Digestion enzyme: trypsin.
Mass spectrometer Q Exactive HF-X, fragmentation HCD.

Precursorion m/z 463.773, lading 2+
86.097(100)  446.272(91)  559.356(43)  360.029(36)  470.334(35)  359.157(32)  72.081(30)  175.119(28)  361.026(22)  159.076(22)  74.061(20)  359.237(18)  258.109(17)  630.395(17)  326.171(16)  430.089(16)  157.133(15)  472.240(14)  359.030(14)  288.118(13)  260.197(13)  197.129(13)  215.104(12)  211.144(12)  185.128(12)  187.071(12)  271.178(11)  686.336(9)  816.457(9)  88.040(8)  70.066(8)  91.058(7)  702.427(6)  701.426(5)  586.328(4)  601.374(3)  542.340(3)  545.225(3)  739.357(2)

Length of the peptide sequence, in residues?
Its length is 8 residues.

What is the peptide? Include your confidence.
[Gln->pyro-Glu]-QLTMPILK (almost certain)

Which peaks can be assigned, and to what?
260.20 → y2
470.33 → y4
601.37 → y5
702.43 → y6
326.17 → b3
197.13 → a2
70.07 → P immonium
74.06 → T immonium
86.10 → L/I immonium
Probable co-eluting peptide: TGEAIVDAALSALR, 3+, precursor 462.92. Ions: b2 159.08, y1 175.12, b3 288.12, b4 359.16, y4 446.27, b5 472.24, y5 559.36, y6 630.40, b7 686.34, y8 816.46